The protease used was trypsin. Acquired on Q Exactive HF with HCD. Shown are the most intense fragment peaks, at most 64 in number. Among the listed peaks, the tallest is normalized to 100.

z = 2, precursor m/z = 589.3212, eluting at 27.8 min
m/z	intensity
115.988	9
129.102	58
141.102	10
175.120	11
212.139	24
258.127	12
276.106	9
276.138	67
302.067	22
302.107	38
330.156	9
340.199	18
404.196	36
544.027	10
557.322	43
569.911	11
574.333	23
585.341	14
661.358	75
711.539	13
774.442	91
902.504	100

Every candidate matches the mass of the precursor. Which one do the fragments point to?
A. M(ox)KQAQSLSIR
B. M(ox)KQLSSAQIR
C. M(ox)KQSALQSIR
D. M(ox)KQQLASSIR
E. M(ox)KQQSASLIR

Choice B, M(ox)KQLSSAQIR. b and y ion matches: 5 for A, 7 for B, 5 for C, 5 for D and 5 for E.

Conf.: confident
Peak annotations: 175.12 -> y(1)+ | 212.14 -> b(2)-CH4SO+ | 258.13 -> b(2)-H2O+ | 276.14 -> b(2)+ | 340.20 -> b(3)-CH4SO+ | 404.20 -> b(3)+ | 557.32 -> prec-CH4SO++ | 574.33 -> y(5)+ | 661.36 -> y(6)+ | 774.44 -> y(7)+ | 902.50 -> y(8)+